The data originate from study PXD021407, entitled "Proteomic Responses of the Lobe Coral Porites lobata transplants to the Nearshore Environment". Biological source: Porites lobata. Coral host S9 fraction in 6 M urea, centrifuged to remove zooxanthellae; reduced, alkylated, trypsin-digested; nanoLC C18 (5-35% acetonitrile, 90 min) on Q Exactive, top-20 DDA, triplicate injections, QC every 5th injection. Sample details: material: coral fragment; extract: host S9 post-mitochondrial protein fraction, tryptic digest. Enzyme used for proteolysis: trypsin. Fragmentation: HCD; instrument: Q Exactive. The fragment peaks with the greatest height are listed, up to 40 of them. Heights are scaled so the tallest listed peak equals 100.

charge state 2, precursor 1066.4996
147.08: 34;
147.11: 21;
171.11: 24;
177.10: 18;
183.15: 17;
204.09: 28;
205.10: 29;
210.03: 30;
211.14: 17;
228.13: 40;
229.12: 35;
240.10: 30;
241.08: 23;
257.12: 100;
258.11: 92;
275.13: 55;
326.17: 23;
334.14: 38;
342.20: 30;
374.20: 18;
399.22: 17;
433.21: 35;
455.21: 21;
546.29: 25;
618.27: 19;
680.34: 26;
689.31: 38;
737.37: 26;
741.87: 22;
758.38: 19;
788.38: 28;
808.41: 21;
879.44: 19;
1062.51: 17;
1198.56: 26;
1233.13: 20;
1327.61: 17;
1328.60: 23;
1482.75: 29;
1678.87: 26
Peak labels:
147.08 → y1
275.13 → y2
374.20 → y3
1062.51 → y9
205.10 → b2
334.14 → b3
433.21 → b4
546.29 → b5
257.12 → y2-H2O
258.11 → y2-NH3
177.10 → a2
326.17 → internal-PID
342.20 → internal-EVL
455.21 → internal-EPID
618.27 → internal-PIDEY
689.31 → internal-PIDEYA
Proposed sequence: GFEVLYMTEPIDEYAVQQ (highly likely)
Modified residues: none | Formula: C97H142N20O32S | Theoretical neutral mass: 2130.9820 Da | Mass error: +1.3 ppm | Bond coverage: 8 of 17 | Protein match: Histidine kinase/HSP90-like ATPase domain-containing protein (PLOB_00038999, A0ABN8P878) | Location: 507-524 | Observed mass: 2130.985 Da | Termini: one end was not made by the enzyme | Order not fixed by the main ion series: G1-F2, Y6-E9, P10-A15